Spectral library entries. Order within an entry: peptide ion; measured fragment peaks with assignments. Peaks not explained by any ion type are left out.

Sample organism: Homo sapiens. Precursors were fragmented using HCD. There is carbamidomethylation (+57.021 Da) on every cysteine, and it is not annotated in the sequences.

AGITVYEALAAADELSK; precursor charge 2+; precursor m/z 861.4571
129.102	7	y1-H2O
130.087	4	y1-NH3
136.076	16	Y immonium
147.113	3	y1
173.129	6	internal-TV-CO
183.114	5	internal-TV-H2O
197.129	9	internal-IT-H2O
201.124	9	internal-TV
215.140	7	internal-IT
234.144	15	y2
242.150	6	b3
258.110	4	internal-AAD
325.187	46	b4-H2O
343.198	26	b4
347.227	7	y3
364.147	6	internal-YEA
424.255	25	b5-H2O
442.266	15	b5
476.273	8	y4
587.321	5	b6-H2O
591.295	27	y5
662.332	32	y6
733.374	61	y7
787.390	7	b8-H2O
804.405	59	y8
917.497	47	y9
988.541	39	y10
1117.569	48	y11
1280.636	100	y12
1379.703	23	y13
1480.781	9	y14
Reliability: secure, 99%

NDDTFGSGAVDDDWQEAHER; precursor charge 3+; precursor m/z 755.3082
175.119	32	y1
202.083	21	a2
230.077	96	b2
273.119	24	internal-GSGA
428.141	33	b4-H2O
441.220	25	y3
446.150	58	b4
512.261	33	y4
641.303	63	y5
700.300	28	y11²⁺
764.319	19	y13²⁺
769.362	29	y6
836.351	82	y15²⁺
909.890	24	y16²⁺
955.432	30	y7
1300.522	100	y10
Reliability: secure, 99%

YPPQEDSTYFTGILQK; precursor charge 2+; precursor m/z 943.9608
129.102	14	y1-H2O
130.086	7	y1-NH3
136.076	56	Y immonium
147.112	15	y1
226.119	21	internal-PQ
233.128	100	a2
242.150	6	internal-LQ
245.075	5	internal-ED
257.161	5	y2-H2O
258.146	15	y2-NH3
261.123	71	b2
275.172	16	y2
323.173	7	internal-PPQ
355.161	8	internal-PQE
388.255	52	y3
452.214	16	internal-PPQE
458.239	4	a4
470.188	18	internal-PQED
486.233	12	b4
558.363	21	y5
567.243	16	internal-PPQED
615.275	22	b5
659.408	24	y6
730.304	16	b6
806.477	24	y7
813.908	19	y14²⁺
862.433	23	y15²⁺
900.374	5	b8-H2O
918.392	5	b8
969.530	22	y8
1070.573	15	y9
1081.445	6	b9
1157.612	37	y10
1272.656	29	y11
1401.683	19	y12
1499.675	5	b13
1626.807	84	y14
Reliability: secure, 99%